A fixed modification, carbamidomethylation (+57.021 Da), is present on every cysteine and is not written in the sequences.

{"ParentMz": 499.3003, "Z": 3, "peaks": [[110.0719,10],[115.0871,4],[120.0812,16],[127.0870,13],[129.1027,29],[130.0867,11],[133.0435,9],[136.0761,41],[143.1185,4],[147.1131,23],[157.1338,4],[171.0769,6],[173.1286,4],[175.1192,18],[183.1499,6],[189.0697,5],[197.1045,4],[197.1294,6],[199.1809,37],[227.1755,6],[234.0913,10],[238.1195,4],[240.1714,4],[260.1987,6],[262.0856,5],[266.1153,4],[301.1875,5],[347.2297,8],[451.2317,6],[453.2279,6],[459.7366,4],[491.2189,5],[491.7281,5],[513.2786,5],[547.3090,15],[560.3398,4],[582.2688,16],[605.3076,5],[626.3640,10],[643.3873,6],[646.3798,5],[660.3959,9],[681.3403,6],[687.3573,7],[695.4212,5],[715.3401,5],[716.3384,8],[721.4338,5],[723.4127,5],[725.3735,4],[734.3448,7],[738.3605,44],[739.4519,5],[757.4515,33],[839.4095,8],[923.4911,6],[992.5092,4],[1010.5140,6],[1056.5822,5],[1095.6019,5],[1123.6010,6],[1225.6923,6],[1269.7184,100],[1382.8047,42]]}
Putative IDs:
1. LIGRPTTPLAESIK, probability 0.99
Mods: none | Calculated mass: 1494.8770 Da | Precursor mass error: +1.4 ppm | Explained intensity: 47% | Backbone bonds with an ion: 8 of 13 | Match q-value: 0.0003 | Neutral mass: 1494.879 Da
Fragment ions: y1-H2O at 129.1027; y1-NH3 at 130.0867; y1 at 147.1131; a2 at 199.1809; b2 at 227.1755; y2 at 260.1987; y3 at 347.2297; y5 at 547.3090; y12-H2O^2 at 626.3640; y6 at 660.3959; b7-H2O at 721.4338; b7 at 739.4519; y7 at 757.4515; y12 at 1269.7184; y13 at 1382.8047

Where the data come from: The analysed material came from Enterobacter cloacae. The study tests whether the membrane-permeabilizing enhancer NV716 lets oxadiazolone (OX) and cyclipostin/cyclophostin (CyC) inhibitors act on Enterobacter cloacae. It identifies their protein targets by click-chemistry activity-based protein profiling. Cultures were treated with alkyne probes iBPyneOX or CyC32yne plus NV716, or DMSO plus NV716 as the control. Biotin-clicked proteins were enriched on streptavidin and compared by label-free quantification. Recorded for this sample: strain: ATCC 23355; material: cell lysate; extract: streptavidin enrichment of click-labelled proteins. Digested with trypsin. Source instrument: Q Exactive Plus. These are deconvoluted peaks, so an ion of higher charge, the precursor included, can appear at its 1+ m/z.